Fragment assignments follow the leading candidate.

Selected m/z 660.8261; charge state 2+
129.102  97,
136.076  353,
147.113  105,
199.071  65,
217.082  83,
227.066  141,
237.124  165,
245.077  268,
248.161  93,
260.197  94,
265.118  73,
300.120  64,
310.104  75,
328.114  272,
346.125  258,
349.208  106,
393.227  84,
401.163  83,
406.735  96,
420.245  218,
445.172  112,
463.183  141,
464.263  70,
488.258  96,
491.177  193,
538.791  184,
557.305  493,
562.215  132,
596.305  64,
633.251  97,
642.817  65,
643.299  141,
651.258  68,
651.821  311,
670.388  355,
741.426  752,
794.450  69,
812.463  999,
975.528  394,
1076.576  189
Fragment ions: y1-H2O (129.102), immonium Y (136.076), y1 (147.113), a2 (217.082), b2-H2O (227.066), internal TY-CO (237.124), b2 (245.077), y2 (248.161), internal TY (265.118), b3-H2O (328.114), b3 (346.125), y3 (349.208), internal AAIH (393.227), y8 2+ (406.735), y4 (420.245), b4-H2O (491.177), y10 2+ (538.791), y5 (557.305), b5-H2O (562.215), y11 2+ (596.305), b6-H2O (633.251), b6 (651.258), precursor-H2O 2+ (651.821), y6 (670.388), y7 (741.426), y8-H2O (794.450), y8 (812.463), y9 (975.528), y10 (1076.576)
Sequence: EDTYAAIHATTK
Reliability: secure
Not ruled out: none found
Modified residues: none | Mass error: +1.4 ppm | Bond coverage: 11 of 11 | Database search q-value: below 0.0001 | Protein match: N-acetylglucosamine kinase (Celly_2599, F0R9S1) | Organism: Cellulophaga lytica | Observed mass: 1319.638 Da

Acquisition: Species listed for the study: Cellulophaga lytica and Pseudosulfitobacter pseudonitzschiae. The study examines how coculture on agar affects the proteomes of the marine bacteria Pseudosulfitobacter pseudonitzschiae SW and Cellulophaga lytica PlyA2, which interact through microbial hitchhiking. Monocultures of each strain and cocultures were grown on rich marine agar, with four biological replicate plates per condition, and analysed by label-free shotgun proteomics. Conditions of this sample: material: cells from agar colonies; medium: RMAR agar (1.2% agar). Enzymatic digestion was performed using trypsin. Note that the data were acquired on Orbitrap Exploris 480 with HCD fragmentation.